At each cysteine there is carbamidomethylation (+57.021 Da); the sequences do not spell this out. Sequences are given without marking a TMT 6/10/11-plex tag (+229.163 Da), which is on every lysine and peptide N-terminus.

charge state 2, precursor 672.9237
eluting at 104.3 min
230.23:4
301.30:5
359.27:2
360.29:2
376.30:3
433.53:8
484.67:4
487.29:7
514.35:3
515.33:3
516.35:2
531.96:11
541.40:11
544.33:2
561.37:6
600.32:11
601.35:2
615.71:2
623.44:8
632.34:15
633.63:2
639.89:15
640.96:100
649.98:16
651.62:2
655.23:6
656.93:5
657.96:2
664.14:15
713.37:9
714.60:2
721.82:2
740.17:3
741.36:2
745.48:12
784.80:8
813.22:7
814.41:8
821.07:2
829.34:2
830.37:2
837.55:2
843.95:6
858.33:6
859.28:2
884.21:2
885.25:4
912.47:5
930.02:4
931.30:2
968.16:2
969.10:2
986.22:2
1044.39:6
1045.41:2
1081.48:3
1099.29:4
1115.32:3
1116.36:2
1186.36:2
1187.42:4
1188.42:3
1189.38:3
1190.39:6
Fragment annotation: 664.14 parent-H2O++ | 632.34 y4+ | 745.48 y5+ | 600.32 b3+ | 713.37 b4+ | 487.29 b2+ | 561.37 y3+ | 912.47 b6+ | 301.30 b1+ | 376.30 y1+ | 544.33 y3-NH3+ | 601.35 b3+ 13C
Candidate: AWLLAQGK (firm)
Intensity explained: 22% | Bond coverage: 7 of 7 | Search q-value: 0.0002 | Observed mass: 1343.833 Da

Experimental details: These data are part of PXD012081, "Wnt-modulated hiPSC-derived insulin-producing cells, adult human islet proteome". organism=Homo sapiens. Experimental condition: run type: fraction series; material: hiPSC-derived pancreatic endocrine cells and adult pancreatic islets (mixed in TMT pool); extract: basic pH reversed-phase peptide fraction. For digestion, trypsin was used. Acquisition: CID on Orbitrap Fusion. Low-resolution MS/MS; allow 0.5 m/z on fragment masses.